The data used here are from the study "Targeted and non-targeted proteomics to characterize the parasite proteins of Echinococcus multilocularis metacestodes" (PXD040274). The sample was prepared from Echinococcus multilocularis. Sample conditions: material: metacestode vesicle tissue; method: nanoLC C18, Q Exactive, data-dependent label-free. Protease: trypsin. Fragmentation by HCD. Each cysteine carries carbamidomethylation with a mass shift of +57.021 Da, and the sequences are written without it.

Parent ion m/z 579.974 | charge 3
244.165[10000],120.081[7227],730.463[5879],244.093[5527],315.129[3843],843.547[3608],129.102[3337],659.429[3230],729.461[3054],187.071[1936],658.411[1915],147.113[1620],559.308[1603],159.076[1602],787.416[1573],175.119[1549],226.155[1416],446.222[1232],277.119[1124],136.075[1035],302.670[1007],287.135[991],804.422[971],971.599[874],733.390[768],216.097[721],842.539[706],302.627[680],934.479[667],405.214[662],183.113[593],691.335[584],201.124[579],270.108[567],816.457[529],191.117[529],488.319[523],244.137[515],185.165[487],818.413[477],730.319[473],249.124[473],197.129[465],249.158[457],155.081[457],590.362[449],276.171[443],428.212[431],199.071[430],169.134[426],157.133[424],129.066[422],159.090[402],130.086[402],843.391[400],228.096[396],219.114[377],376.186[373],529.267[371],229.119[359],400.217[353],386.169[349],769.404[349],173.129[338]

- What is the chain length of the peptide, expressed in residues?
  Peptide length = 15 residues.

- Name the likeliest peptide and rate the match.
  FKEISQAFEVLSDPK
Est. probability: 99%

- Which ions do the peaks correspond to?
  244.165 -> y2; 120.081 -> immonium F; 129.102 -> y1-H2O; 147.113 -> y1; 559.308 -> y5; 787.416 -> y7; 226.155 -> y2-H2O; 446.222 -> y4; 287.135 -> internal-SQA; 804.422 -> b7; 733.390 -> b6; 934.479 -> y8; 405.214 -> b3; 276.171 -> b2; 428.212 -> y4-H2O; 130.086 -> y1-NH3; 376.186 -> internal-FEV; 400.217 -> internal-ISQA; 769.404 -> y7-H2O

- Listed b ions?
  b2, b3, b6 and b7.

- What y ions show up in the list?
  y1, y2, y4, y5, y7 and y8.

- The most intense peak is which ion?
  The ion at m/z 244.165 is y2, corresponding to the last 2 residues (PK), charge 1+.

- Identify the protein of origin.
  DnaJ subfamily A (EmuJ_000101800, A0A087VYQ3), residues 46 to 60.